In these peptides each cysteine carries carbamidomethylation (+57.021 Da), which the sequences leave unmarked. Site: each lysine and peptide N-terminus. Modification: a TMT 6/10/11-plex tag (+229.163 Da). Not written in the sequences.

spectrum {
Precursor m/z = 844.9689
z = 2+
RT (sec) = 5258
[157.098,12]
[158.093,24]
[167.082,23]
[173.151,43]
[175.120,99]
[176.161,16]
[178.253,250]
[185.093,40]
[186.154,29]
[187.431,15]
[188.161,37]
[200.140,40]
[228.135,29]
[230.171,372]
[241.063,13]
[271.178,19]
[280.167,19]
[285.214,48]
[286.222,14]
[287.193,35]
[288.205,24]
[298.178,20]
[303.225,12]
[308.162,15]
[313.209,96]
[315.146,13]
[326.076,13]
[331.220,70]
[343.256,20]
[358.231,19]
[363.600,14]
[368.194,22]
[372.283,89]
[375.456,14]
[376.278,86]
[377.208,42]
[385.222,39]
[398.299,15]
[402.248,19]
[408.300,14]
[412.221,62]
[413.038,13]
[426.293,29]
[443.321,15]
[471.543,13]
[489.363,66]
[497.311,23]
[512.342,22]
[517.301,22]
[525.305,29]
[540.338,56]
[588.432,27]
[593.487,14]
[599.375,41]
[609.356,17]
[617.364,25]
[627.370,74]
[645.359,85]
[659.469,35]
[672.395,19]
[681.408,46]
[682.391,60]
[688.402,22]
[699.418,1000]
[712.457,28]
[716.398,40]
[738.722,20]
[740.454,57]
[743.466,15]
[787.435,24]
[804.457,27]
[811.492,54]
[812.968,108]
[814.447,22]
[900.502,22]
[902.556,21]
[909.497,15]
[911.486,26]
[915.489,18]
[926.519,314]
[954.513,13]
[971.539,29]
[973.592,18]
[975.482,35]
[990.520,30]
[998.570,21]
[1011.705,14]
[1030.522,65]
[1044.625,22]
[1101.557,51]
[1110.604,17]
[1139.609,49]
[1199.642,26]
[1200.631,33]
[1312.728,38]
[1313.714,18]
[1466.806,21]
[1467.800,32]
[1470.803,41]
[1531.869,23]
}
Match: M(+15.99)INSLADPSINLR
Conf.: firm, 99%
Modified residues: oxidation on M1
Formula: C69[13C]4H126N19[15N]O23S
Calculated monoisotopic mass: 1687.9130 Da
Mass error: +6.1 ppm
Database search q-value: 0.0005
Organism: Desulfitobacterium hafniense
Precursor neutral mass: 1687.923 Da
Matched peaks: y1 175.120 | y2 288.205 | y3 402.248 | y6 699.418 | y7 814.447 | y9 998.570 | y11 1199.642 | y12 1312.728 | b1 377.208 | b5 804.457 | b7 990.520 | y1-NH3 158.093 | y2-NH3 271.178 | y3-NH3 385.222 | y6-H2O 681.408 | y6-NH3 682.391 | b2-CH4SO 426.293 | b3-CH4SO 540.338 | b4-CH4SO 627.370 | b5-CH4SO 740.454 | b6-CH4SO 811.492 | b7-CH4SO 926.519 | b9-CH4SO 1110.604 | precursor-CH4SO++ 812.968 | PSI-H2O internal 280.167 | PSI internal 298.178 | PSIN internal 412.221 | PSINL internal 525.305 | cleaved tag 230.171

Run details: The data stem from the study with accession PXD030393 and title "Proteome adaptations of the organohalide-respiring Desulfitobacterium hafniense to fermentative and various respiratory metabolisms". The analysed material came from Desulfitobacterium hafniense DCB-2. The sample: strain: DCB-2; material: cells; extract: OFF-Gel peptide fraction; fraction: 07. The proteins underwent trypsin digestion. Fragmentation by HCD; spectra measured on Orbitrap Fusion Lumos.